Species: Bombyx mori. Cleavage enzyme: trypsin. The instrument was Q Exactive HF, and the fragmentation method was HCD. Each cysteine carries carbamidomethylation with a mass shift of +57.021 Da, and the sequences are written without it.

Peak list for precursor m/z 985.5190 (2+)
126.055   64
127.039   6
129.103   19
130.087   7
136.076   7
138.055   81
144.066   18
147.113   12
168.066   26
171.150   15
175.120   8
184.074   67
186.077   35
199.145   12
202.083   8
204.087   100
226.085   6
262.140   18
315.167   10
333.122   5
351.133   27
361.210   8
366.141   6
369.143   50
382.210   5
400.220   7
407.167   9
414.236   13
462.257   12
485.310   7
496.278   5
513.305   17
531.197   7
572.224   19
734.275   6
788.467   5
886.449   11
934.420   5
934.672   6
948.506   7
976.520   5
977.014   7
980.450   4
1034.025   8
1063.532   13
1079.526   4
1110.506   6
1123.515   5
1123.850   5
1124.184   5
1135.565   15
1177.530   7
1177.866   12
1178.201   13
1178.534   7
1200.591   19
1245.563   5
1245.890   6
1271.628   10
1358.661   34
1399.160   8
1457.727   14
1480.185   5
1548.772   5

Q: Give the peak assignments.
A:
147.113,y1+ +K
262.140,y2+ +D
361.210,y3+ +V
462.257,y4+ +T
948.506,y9+
1063.532,y10+ +D
1200.591,y11+ +H
1271.628,y12+ +A
1358.661,y13+ +S
1457.727,y14+ +V
886.449,y17++ +SNL
199.145,b2+ +VV
400.220,b4+ +SN
513.305,b5+ +L
129.103,y1-H2O+
130.087,y1-NH3+
382.210,b4-H2O+
496.278,b5-NH3+
171.150,a2+
485.310,a5+
976.520,p-H2O++
315.167,internal SNL
414.236,internal VSNL
977.014,p-H2O++ iso1

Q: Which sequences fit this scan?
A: VVSNLVSAHDANSTLTVDK
Estimated probability: 99%

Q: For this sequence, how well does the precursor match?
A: Calc. m/z 985.5131, error +6.0 ppm.